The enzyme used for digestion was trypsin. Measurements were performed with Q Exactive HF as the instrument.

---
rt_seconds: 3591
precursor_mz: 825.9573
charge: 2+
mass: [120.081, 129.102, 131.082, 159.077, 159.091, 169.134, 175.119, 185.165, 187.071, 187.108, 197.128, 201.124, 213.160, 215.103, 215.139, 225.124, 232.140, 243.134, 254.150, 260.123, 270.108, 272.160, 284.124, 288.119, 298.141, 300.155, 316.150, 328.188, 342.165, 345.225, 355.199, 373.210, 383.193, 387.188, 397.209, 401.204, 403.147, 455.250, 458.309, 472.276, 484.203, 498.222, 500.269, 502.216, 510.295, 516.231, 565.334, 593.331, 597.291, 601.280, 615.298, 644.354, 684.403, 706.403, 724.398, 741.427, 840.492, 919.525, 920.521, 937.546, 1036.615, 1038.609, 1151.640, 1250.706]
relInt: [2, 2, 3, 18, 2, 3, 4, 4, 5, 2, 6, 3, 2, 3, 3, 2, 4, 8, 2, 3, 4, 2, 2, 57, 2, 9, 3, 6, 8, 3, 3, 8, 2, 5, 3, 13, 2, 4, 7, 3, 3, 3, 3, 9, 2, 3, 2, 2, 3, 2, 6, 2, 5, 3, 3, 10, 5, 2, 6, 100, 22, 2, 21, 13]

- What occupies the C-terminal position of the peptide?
  Arginine (R).

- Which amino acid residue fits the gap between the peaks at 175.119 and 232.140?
  The two peaks differ by 57.021; this matches glycine (G), residue mass 57.021.

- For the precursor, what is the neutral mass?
  Result 1649.900 Da; calc: (m/z − 1.00728) × 2.

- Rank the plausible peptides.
    TGEIVDVPVGPELLGR (99%)

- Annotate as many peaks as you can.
  * 175.119 = y1+
* 232.140 = y2+
* 345.225 = y3+
* 458.309 = y4+
* 684.403 = y6+
* 741.427 = y7+
* 840.492 = y8+
* 937.546 = y9+
* 1036.615 = y10+
* 1151.640 = y11+
* 1250.706 = y12+
* 159.077 = b2+
* 288.119 = b3+
* 401.204 = b4+
* 500.269 = b5+
* 615.298 = b6+
* 724.398 = y7-NH3+
* 920.521 = y9-NH3+
* 510.295 = y10-NH3++
* 270.108 = b3-H2O+
* 383.193 = b4-H2O+
* 597.291 = b6-H2O+
* 131.082 = a2+
* 260.123 = a3+
* 373.210 = a4+
* 472.276 = a5+
* 169.134 = internal-VP-CO
* 185.165 = internal-IV-CO
* 187.071 = internal-GE
* 187.108 = internal-VD-CO
* 197.128 = internal-VP
* 213.160 = internal-IV
* 215.103 = internal-VD
* 215.139 = internal-EI-CO
* 225.124 = internal-EI-H2O
* 243.134 = internal-EI
* 254.150 = internal-PVG
* 284.124 = internal-GPE
* 300.155 = internal-GEI
* 328.188 = internal-IVD
* 397.209 = internal-GPEL
* 593.331 = internal-PVGPEL

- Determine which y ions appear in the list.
  y1, y2, y3, y4, y6, y7, y8, y9, y10, y11 and y12.